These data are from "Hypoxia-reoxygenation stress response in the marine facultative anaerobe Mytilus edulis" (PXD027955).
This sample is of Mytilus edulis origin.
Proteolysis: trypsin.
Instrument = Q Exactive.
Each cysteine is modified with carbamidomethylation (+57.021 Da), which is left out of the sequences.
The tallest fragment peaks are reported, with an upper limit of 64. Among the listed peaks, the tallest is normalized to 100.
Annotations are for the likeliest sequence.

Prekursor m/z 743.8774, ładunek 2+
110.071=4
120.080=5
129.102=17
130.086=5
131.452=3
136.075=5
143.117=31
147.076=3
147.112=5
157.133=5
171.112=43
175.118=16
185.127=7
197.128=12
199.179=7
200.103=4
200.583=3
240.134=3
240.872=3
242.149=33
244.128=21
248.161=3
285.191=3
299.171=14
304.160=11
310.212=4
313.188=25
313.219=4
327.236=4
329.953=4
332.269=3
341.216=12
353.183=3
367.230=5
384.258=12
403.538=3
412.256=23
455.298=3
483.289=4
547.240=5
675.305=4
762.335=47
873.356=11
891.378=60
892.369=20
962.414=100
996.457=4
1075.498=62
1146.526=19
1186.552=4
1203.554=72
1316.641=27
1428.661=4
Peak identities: 175.118 y1 +R, 304.160 y2 +E, 547.240 y4 +NE, 675.305 y5 +Q, 762.335 y6 +S, 891.378 y7 +E, 962.414 y8 +A, 1075.498 y9 +L, 1146.526 y10 +A, 1203.554 y11 +G, 1316.641 y12 +I, 171.112 b2 +AV, 341.216 b4 +IG, 412.256 b5 +A, 143.117 a2, 384.258 a5, 157.133 internal AL-CO, 185.127 internal AL, 242.149 internal IGA, 313.188 internal GALA
First choice: AVIGALAESQNEER
Match confidence: 99%
Competing matches: none in contention
Mods: none | Molecular formula: C61H103N19O24 | Precursor error: -1.4 ppm | Intensity explained: 76% | Measured neutral mass: 1485.740 Da